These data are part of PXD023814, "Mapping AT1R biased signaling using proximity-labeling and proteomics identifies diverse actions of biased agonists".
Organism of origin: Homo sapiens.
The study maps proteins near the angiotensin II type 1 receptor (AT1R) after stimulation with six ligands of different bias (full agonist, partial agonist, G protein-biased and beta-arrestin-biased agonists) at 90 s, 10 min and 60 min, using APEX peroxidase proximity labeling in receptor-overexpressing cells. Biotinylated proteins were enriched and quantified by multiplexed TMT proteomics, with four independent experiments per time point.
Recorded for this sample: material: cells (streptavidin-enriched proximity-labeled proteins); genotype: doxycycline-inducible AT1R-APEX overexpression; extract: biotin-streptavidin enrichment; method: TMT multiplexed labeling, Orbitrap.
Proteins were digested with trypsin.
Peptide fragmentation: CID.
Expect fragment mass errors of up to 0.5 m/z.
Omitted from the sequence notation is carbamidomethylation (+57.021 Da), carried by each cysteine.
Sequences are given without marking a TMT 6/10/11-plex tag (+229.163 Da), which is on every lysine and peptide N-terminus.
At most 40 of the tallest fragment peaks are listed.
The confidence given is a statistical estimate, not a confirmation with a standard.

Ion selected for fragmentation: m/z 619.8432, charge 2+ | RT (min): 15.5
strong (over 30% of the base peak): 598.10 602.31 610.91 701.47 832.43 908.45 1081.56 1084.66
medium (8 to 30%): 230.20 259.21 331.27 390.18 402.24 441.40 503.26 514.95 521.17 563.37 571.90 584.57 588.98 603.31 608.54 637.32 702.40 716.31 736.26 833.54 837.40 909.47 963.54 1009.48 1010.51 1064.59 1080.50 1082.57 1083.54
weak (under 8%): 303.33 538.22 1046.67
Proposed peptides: {"TATVVMMTR": "99%"}
Modified residues: only the fixed ones; Chemical formula: C49[13C]4H96N13[15N]O15S2; Error: -0.6 ppm; Explained intensity: 56%; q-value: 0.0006; Observed mass: 1237.672 Da; Residues whose order the peaks leave open: none
Peak identities: y2-NH3 (259.21), a1 (303.33), b1 (331.27), y3-NH3 (390.18), b2 (402.24), b3 (503.26), y4-NH3 (521.17), y4 (538.22), b4 (602.31), b4 iso1 (603.31), p-H2O^2 (610.91), y5 (637.32), b5 (701.47), b5 iso1 (702.40), y6 (736.26), b6 (832.43), b6 iso1 (833.54), y7 (837.40), y8 (908.45), y8 iso1 (909.47), b7 (963.54), b8-H2O (1046.67), b8 (1064.59)